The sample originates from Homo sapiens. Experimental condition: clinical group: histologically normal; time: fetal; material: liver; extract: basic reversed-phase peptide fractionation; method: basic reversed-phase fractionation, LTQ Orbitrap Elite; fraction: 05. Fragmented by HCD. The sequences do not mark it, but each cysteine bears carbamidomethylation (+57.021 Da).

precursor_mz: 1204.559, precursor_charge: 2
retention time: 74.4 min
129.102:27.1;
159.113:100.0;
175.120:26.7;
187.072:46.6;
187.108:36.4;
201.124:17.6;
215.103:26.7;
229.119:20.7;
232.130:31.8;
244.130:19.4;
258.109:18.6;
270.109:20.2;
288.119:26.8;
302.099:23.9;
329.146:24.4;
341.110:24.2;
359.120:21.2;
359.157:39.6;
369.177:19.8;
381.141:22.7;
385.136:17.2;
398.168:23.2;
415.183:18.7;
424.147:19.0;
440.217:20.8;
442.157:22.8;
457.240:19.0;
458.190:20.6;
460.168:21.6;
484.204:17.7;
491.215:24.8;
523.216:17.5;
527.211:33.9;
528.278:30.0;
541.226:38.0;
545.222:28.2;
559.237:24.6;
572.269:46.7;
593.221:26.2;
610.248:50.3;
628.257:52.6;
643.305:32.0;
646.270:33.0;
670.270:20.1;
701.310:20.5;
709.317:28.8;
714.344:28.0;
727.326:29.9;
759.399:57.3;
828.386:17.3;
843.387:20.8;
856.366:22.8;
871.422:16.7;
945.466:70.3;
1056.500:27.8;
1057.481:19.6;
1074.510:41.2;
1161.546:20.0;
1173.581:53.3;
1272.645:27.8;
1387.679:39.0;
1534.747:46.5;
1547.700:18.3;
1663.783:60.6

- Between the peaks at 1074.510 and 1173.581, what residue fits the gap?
  With a residue mass of 99.068, valine (V) matches the gap of 99.071.

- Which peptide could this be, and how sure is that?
  #1 SVGDGETVEFDVVEGEKGAEAANV - almost certain

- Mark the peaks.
  a2 159.113, int(GE) 187.072, b2 187.108, int(TV) 201.124, y2-NH3 215.103, int(VE) 229.119, y2 232.130, b3 244.130, int(GAE) 258.109, int(GET-H2O) 270.109, int(GET) 288.119, int(DGE) 302.099, int(VGDG) 329.146, int(GDGE) 359.120, b4 359.157, b5-H2O 398.168, int(VEGE) 415.183, int(VEFD) 491.215, b6-H2O 527.211, b6 545.222, b7-H2O 628.257, b7 646.270, b8-H2O 727.326, y8 759.399, b9-H2O 856.366, y9-NH3 871.422, y10 945.466, y11-H2O 1056.500, y11-NH3 1057.481, y11 1074.510, y12 1173.581, y13 1272.645, y14 1387.679, y15 1534.747, y16 1663.783

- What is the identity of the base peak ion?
  mz=159.113; ion=a2; description=the first 2 residues (SV), charge 1+, minus CO

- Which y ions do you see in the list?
  y2, y8, y10, y11, y12, y13, y14, y15 and y16.

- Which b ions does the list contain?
  b2, b3, b4, b6 and b7.

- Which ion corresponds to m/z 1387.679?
  The ion y14 accounts for m/z 1387.679: the last 14 residues (DVVEGEKGAEAANV), charge 1+.